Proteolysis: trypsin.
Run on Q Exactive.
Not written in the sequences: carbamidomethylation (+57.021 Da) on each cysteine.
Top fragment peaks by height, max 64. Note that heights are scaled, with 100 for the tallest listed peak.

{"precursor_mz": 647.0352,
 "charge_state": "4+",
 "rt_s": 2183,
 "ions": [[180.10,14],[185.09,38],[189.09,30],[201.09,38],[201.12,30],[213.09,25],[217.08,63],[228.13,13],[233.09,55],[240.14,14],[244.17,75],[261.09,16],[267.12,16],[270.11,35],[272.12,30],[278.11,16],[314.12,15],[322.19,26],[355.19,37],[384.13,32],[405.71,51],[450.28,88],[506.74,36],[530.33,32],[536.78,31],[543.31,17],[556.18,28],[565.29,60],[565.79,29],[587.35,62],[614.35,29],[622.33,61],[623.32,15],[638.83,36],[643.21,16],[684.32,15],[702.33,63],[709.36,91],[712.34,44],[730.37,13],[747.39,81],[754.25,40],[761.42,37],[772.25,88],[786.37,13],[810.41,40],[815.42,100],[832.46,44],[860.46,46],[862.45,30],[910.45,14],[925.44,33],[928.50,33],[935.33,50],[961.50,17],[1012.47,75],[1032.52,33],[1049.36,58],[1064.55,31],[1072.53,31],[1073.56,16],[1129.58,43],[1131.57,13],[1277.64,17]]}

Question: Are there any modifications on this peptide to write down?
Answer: Yes. Present: oxidation on M11.

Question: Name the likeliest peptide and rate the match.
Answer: DMHGDSEYNIM(+15.99)FGPDICGPGTKK
Probability: 99%
Runners-up: -

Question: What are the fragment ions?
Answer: 772.25 b7; 747.39 y7; 587.35 y6; 565.29 y11++; 1049.36 b9; 935.33 b8; 860.46 y8; 712.34 y13++; 1129.58 y11; 754.25 b7-H2O; 638.83 y12++; 270.11 int. GPD; 530.33 y5; 384.13 b3; 536.78 y10++; 1072.53 y10; 556.18 b5; 643.21 b6; 730.37 y7-NH3